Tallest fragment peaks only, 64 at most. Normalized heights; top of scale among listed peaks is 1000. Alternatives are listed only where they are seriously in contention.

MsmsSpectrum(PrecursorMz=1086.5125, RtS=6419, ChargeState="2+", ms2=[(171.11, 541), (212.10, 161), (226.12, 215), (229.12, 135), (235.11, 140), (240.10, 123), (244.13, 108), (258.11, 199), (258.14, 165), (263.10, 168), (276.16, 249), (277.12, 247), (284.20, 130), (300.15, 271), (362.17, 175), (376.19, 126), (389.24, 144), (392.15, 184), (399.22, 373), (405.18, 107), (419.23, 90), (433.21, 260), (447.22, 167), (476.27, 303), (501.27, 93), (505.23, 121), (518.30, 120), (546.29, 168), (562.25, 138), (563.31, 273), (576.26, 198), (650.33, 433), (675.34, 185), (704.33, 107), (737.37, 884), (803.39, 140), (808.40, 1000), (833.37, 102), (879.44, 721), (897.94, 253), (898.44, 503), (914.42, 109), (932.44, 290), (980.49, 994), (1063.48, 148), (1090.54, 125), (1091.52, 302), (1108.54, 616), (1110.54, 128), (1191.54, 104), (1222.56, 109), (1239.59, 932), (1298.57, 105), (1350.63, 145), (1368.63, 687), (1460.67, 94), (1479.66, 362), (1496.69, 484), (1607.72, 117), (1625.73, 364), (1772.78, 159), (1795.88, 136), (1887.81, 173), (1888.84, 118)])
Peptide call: VALDFEQEMETAASSSSLEK (prob. 90%)
Modifications: none | Bonds covered: 16 of 19 | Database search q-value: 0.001 | Protein match: Uncharacterized protein (NEMVEDRAFT_v1g242065, A7S0V7) | Organism: Nematostella vectensis | Precursor neutral mass: 2171.010 Da | Peptide ends: one end was not made by the enzyme | Order taken from the database: V1-A2, E19-K20
Fragment annotation:
276.16	y2 +EK
389.24	y3 +L
476.27	y4 +S
650.33	y6 +SS
737.37	y7 +S
808.40	y8 +A
879.44	y9 +A
980.49	y10 +T
171.11	b2 +VA
284.20	b3 +L
399.22	b4 +D
546.29	b5 +F
675.34	b6 +E
803.39	b7 +Q
932.44	b8 +E
1063.48	b9 +M
258.14	y2-H2O
1091.52	y11-H2O
1222.56	y12-H2O
1479.66	y14-H2O
914.42	b8-H2O
518.30	a5
226.12	internal TAA-H2O
229.12	internal LD
235.11	internal DF-CO
240.10	internal EQ-H2O
244.13	internal TAA
258.11	internal EQ
263.10	internal DF
277.12	internal FE
300.15	internal ALD
376.19	internal LDF
392.15	internal DFE
405.18	internal FEQ
447.22	internal ALDF
505.23	internal LDFE

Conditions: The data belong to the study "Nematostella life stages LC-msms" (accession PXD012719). The sample derives from Nematostella vectensis. Cleaved with trypsin. Mass spectrometer: Q Exactive. Fragmentation method: HCD.